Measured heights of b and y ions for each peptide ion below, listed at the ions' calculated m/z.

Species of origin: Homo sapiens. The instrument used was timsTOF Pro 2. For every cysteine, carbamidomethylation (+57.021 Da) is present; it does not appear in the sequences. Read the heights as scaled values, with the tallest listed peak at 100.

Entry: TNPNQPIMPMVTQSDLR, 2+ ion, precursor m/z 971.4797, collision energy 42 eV
(288.203,65) "y2"
(403.230,15) "y3"
(490.262,57) "y4"
(555.252,63) "b5"
(618.321,40) "y5"
(652.305,74) "b6"
(719.368,86) "y6"
(765.389,35) "b7"
(896.429,71) "b8"
(1046.530,100) "y9"
(1177.570,17) "y10"
(1387.707,46) "y12"

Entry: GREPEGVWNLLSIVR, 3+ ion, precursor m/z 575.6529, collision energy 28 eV
(274.187,43) "y2"
(387.271,25) "y3"
(456.222,42) "b8++"
(474.303,100) "y4"
(513.244,32) "b9++"
(587.388,63) "y5"
(626.289,31) "b6"
(700.472,43) "y6"
(725.358,53) "b7"
(814.515,62) "y7"
(1025.480,34) "b9"
(1138.564,21) "b10"

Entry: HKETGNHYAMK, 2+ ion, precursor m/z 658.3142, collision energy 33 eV
(266.161,74) "b2"
(349.190,43) "y3"
(395.204,48) "b3"
(512.254,100) "y4"
(649.313,55) "y5"
(667.316,41) "b6"
(804.375,32) "b7"
(921.425,31) "y8"
(967.438,13) "b8"
(1050.467,14) "y9"
(1178.562,47) "y10"

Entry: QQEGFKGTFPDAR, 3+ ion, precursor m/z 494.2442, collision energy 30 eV
(246.156,63) "y2"
(361.183,29) "y3"
(388.190,7) "b7++"
(458.236,100) "y4"
(519.772,15) "y9++"
(590.257,7) "b5"
(605.304,42) "y5"
(612.804,31) "y11++"
(618.288,11) "b11++"
(706.352,50) "y6"
(763.373,33) "y7"

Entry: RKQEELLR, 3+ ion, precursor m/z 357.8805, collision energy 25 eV
(288.203,67) "y2"
(401.287,100) "y3"
(413.262,88) "b3"
(530.330,73) "y4"
(659.372,21) "y5"

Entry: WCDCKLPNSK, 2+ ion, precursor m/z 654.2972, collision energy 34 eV
(347.117,51) "b2"
(348.188,19) "y3"
(445.241,100) "y4"
(558.325,60) "y5"
(686.420,9) "y6"
(750.270,32) "b5"
(846.450,69) "y7"
(863.354,21) "b6"
(961.477,41) "y8"